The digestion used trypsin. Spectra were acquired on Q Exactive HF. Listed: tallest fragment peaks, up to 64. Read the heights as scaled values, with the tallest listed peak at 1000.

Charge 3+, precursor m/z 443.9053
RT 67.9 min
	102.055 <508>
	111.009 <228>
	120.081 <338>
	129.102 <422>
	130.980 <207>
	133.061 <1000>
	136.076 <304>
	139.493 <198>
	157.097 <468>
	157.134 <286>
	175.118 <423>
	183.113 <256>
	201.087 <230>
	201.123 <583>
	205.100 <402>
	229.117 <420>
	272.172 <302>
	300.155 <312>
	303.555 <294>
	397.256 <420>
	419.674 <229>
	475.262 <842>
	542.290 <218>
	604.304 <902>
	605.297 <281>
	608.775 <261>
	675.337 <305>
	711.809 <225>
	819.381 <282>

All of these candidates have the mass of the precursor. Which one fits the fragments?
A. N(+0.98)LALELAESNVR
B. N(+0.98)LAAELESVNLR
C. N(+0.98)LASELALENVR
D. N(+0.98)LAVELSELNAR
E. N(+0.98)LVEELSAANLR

Chosen: A (N(+0.98)LALELAESNVR). For the b and y ions, the match counts are 6 for A, 3 for B, 3 for C, 3 for D and 2 for E.

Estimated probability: 0.98
Ion assignments: 102.055 -> immonium E, 175.118 -> y1, 201.123 -> a2, 229.117 -> b2, 300.155 -> b3, 475.262 -> y4, 604.304 -> y5, 675.337 -> y6